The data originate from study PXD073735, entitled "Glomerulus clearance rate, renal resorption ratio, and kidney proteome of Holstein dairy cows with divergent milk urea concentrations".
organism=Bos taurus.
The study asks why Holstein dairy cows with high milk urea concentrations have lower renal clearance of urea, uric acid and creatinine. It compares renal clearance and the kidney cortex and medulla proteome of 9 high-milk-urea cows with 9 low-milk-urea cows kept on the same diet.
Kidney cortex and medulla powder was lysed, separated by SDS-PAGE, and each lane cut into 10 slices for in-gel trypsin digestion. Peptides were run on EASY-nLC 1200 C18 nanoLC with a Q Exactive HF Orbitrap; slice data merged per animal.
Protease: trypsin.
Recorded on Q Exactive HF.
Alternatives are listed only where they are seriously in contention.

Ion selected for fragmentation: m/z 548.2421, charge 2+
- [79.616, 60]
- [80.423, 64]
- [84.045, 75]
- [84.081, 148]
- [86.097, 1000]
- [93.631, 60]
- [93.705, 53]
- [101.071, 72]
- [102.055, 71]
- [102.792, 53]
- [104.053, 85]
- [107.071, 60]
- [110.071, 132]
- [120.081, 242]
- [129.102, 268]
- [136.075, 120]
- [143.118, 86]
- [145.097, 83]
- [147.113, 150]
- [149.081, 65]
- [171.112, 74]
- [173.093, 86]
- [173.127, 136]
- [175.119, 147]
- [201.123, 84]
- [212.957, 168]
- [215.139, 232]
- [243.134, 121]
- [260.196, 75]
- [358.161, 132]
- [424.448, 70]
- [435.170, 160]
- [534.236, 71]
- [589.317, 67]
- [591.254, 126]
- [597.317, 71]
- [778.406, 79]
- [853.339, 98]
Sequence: IEDFGVHC(triox)K (confidence 0.85)
Mods: trioxidation on C8; Theoretical neutral mass: 1094.4703 Da; Precursor error: -0.6 ppm; Explained intensity: 61%; Source protein: COP9 signalosome complex subunit 5 (COPS5, A0AAA9T0R6); Location: 211-219; Species: Bos taurus; Measured neutral mass: 1094.470 Da; Residues whose order the peaks leave open: I1-E2, H7-C8
Identified fragments:
- [79.616, 60] <?>
- [80.423, 64] <?>
- [84.045, 75] <immonium E-H2O>
- [84.081, 148] <immonium K-NH3>
- [86.097, 1000] <immonium L/I>
- [93.631, 60] <?>
- [93.705, 53] <?>
- [101.071, 72] <?>
- [102.055, 71] <immonium E>
- [102.792, 53] <?>
- [104.053, 85] <?>
- [107.071, 60] <?>
- [110.071, 132] <immonium H>
- [120.081, 242] <immonium F>
- [129.102, 268] <y(1)-H2O>
- [136.075, 120] <?>
- [143.118, 86] <?>
- [145.097, 83] <?>
- [147.113, 150] <y(1)>
- [149.081, 65] <?>
- [171.112, 74] <?>
- [173.093, 86] <?>
- [173.127, 136] <?>
- [175.119, 147] <?>
- [201.123, 84] <?>
- [212.957, 168] <?>
- [215.139, 232] <a(2)>
- [243.134, 121] <b(2)>
- [260.196, 75] <?>
- [358.161, 132] <b(3)>
- [424.448, 70] <?>
- [435.170, 160] <y(3)>
- [534.236, 71] <y(4)>
- [589.317, 67] <?>
- [591.254, 126] <y(5)>
- [597.317, 71] <?>
- [778.406, 79] <?>
- [853.339, 98] <y(7)>